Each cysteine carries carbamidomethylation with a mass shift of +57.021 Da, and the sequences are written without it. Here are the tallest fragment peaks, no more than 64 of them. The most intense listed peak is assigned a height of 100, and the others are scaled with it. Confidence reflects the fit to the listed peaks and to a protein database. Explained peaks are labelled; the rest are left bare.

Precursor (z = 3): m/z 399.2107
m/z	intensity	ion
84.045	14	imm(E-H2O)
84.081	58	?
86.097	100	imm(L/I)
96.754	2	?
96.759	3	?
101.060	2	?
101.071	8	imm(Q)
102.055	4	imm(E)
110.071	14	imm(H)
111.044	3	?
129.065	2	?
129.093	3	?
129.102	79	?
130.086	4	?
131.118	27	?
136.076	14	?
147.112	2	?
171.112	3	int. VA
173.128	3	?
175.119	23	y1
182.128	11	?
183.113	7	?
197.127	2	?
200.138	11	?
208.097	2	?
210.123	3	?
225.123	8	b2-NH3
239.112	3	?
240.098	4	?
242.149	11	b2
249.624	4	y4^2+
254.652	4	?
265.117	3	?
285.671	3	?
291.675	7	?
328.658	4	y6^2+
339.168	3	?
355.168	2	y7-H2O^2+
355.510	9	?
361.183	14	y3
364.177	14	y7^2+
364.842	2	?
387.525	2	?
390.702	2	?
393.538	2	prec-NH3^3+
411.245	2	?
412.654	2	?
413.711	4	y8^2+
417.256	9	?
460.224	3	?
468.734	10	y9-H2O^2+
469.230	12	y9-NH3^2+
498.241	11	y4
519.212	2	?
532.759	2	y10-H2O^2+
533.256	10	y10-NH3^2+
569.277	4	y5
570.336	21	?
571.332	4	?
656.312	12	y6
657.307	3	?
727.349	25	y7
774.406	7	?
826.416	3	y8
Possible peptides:
1. LQQVASAHGER 0.99
Modifications: none
Elemental formula: C49H82N18O17
Monoisotopic mass: 1194.6105 Da
Explained intensity: 49%
Cleavages seen: 8 of 10
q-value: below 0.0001

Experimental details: The sample material stems from Trichoplax sp. H2. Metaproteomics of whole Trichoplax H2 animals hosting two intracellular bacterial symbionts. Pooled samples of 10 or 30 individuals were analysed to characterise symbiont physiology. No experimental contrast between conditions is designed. The sample: material: whole animals. The protein sample was treated with trypsin for digestion. Which instrument and fragmentation? Q Exactive and HCD.